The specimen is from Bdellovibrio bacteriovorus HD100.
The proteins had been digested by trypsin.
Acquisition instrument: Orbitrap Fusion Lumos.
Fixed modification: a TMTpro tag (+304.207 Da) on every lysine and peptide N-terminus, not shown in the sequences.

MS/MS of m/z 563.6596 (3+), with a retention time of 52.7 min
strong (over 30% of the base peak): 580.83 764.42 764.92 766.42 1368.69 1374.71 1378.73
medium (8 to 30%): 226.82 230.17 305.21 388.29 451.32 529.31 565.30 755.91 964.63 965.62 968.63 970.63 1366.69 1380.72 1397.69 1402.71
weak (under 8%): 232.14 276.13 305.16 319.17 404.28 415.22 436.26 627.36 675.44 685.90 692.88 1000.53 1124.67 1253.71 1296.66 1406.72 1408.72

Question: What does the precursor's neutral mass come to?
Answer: The m/z less the proton mass (1.00728), all multiplied by 3, is 1687.957 Da.

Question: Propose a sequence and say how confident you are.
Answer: MEYKPLSGR, 0.99

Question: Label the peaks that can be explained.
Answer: y2 232.14; whole tag 305.21; y3 319.17; b1 436.26; y5 529.31; b2 565.30; b4 2+ 580.83; y8 2+ 627.36; b6 2+ 685.90; y7 1124.67; y8 1253.71

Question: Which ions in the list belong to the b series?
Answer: b1, b2, b4 and b6.

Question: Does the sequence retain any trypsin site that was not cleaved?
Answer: Zero missed sites.

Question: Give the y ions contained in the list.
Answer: y2, y3, y5, y7 and y8.